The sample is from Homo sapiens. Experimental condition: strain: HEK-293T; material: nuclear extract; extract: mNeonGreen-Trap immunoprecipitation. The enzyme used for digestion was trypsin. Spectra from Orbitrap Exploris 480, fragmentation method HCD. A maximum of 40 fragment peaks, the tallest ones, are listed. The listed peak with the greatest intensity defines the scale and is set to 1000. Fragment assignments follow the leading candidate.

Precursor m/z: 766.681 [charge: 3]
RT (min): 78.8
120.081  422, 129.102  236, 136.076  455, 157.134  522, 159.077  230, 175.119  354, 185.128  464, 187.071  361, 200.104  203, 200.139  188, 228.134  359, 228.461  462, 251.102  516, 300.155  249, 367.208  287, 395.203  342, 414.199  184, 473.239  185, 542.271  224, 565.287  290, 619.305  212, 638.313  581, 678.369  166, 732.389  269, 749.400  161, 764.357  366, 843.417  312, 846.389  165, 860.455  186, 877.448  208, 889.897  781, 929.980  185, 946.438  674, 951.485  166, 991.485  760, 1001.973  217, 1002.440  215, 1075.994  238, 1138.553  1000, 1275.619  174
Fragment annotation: 889.897 (y15(2+)), 946.438 (y16(2+)), 251.102 (a2), 136.076 (imm(Y)), 175.119 (y1), 1001.973 (y17-17(2+)), 846.389 (y14(2+))
Proposed sequence: DYQLSEEEARIEALCDEER
Assignment confidence: about even, 60%